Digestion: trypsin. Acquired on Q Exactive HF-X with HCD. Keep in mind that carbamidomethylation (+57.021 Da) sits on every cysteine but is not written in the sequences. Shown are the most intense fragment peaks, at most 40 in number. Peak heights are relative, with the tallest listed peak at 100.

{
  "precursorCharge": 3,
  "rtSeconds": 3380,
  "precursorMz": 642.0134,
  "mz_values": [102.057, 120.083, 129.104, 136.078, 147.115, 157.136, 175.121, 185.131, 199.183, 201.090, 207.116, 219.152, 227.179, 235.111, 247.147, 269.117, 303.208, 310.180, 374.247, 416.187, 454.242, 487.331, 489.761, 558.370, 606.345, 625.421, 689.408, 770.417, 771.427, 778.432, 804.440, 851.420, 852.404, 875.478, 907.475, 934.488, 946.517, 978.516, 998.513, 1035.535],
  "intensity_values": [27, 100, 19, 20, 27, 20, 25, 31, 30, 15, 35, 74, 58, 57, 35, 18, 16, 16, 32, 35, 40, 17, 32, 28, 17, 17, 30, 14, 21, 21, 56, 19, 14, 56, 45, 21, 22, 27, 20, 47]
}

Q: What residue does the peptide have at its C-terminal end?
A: It is lysine (K).

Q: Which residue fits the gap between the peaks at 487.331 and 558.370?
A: With a residue mass of 71.037, alanine (A) matches the gap of 71.039.

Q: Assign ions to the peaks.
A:
ion	m/z
y1	147.12
y3	303.21
y4	374.25
y5	487.33
y6	558.37
y7	689.41
y8	804.44
y9	875.48
y10	946.52
b6	606.35
b8	778.43
b9	907.48
b9^2	454.24
b10	978.52
b10^2	489.76
y1-18	129.10
immonium E	102.06

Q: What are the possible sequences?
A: NGLHALTAEAAADMALAGVK - confident, 99%

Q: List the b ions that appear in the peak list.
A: b6, b8, b9 and b10.

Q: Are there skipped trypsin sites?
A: It has none.